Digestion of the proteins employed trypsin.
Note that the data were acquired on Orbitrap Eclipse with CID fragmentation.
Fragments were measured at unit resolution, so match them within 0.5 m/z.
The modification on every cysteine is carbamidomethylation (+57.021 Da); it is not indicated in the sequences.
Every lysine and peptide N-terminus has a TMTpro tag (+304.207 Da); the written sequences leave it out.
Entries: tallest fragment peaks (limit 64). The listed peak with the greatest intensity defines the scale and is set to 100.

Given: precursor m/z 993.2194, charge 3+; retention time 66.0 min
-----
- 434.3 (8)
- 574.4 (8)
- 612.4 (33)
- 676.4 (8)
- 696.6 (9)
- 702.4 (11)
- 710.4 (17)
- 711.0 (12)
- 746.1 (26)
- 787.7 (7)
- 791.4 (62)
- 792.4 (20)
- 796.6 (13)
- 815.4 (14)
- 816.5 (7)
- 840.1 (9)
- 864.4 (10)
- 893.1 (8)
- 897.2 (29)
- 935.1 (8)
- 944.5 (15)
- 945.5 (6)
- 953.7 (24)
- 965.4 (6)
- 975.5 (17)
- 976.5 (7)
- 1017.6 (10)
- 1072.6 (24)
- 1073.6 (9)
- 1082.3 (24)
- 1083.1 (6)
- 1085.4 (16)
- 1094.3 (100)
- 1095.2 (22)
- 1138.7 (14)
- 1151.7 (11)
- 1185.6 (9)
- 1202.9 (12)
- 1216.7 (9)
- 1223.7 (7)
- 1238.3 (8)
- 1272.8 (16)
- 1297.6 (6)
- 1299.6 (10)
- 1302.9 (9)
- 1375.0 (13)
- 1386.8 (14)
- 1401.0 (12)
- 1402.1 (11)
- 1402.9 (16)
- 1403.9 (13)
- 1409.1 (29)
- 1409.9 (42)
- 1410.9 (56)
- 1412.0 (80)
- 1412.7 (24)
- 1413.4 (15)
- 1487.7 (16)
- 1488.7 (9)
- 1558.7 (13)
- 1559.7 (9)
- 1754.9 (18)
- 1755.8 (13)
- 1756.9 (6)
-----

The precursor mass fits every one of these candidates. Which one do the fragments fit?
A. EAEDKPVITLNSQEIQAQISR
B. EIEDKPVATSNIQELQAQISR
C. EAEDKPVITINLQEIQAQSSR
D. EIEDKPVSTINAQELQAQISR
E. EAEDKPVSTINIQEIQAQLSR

B.

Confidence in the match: almost certain
What each peak is:
434.3	b1
574.4	y5
612.4	b5^2
676.4	b3
702.4	y6
710.4	b7^2
746.1	b8^2
791.4	b4
792.4	b4 iso1
796.6	b9^2
815.4	y7
816.5	y7 iso1
840.1	b10^2
897.2	b11^2
944.5	y8
945.5	y8 iso1
953.7	b12^2
1017.6	b13^2
1072.6	y9
1073.6	y9 iso1
1082.3	b14^2
1094.3	y17^2
1138.7	b15^2
1151.7	y18^2
1185.6	y10
1202.9	b16^2
1223.7	b5
1238.3	b17^2
1272.8	y20^2
1299.6	y11
1386.8	y12
1487.7	y13
1488.7	y13 iso1
1558.7	y14
1559.7	y14 iso1
1754.9	y16
1755.8	y16 iso1